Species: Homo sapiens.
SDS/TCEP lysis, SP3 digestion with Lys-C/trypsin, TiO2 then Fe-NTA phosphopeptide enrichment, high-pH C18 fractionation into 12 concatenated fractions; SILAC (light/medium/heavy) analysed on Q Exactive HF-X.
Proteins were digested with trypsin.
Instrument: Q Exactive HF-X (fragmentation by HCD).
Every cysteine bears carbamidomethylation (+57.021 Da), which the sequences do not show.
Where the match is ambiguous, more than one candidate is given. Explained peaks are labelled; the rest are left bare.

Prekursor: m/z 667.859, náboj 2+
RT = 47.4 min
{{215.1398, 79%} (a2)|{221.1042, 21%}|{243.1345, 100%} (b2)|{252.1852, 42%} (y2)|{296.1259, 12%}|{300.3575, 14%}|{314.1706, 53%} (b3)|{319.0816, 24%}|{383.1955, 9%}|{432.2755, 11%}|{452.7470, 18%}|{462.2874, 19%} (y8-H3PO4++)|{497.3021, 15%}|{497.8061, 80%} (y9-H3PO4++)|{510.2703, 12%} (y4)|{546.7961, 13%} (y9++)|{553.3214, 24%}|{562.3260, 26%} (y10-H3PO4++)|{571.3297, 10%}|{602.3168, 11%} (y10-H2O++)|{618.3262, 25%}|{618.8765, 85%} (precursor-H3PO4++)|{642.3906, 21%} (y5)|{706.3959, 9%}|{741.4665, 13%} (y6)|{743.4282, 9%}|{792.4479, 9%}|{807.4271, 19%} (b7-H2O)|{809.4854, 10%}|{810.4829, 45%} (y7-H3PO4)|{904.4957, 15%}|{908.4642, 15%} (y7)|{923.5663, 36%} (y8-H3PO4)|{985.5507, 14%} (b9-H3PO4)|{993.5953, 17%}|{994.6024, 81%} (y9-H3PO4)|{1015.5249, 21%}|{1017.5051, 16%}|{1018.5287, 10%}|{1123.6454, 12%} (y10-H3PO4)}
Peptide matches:
1. LEALS[Phospho]VK[Label:2H(4)]EETK[Label:2H(4)]	99%
Molecular formula: C54H88[2H]8N13O23P | Intensity explained: 72% | Bonds covered: 7 of 10 | Observed mass: 1333.703 Da | Order not fixed by the main ion series: L1-E2, T10-K11